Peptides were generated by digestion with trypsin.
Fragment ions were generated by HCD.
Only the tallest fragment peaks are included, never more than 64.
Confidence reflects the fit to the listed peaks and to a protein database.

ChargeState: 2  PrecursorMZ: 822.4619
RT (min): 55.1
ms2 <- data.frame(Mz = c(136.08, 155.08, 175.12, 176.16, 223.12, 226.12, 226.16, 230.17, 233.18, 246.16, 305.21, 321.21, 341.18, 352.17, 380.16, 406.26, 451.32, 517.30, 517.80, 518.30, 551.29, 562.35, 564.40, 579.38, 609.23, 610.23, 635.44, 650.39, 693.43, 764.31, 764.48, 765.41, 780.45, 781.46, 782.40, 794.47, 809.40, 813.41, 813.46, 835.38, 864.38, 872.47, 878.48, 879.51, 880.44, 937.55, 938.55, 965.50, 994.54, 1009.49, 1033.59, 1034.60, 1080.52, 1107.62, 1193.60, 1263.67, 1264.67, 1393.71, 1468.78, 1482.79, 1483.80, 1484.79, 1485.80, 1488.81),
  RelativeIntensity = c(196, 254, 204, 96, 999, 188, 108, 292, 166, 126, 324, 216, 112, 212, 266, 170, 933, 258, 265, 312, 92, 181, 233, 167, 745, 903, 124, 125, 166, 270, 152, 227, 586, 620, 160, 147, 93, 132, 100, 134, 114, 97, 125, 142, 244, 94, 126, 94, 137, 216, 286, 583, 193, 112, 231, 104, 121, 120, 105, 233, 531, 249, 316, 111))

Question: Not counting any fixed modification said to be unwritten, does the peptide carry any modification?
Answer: Yes, specifically a TMTpro tag on the N-terminus and a TMTpro tag on K9.

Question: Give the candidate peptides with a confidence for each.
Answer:
* [TMTpro]-TMIDDEALK[TMTpro] [0.99]

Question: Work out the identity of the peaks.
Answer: 305.21 intact tag, 406.26 b1, 451.32 y1, 564.40 y2, 635.44 y3, 650.39 b3, 764.48 y4, 765.41 b4, 813.46 p-18^2, 879.51 y5, 880.44 b5, 994.54 y6, 1009.49 b6, 1080.52 b7, 1107.62 y7, 1193.60 b8

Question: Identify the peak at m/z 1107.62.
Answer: m/z 1107.62 is y7: the last 7 residues (IDDEALK), charge 1+.

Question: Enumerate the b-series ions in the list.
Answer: b1, b3, b4, b5, b6, b7 and b8.

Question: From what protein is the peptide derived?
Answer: 5'-AMP-activated protein kinase catalytic subunit alpha-1 (Prkaa1, Q5EG47), residues 297 to 305.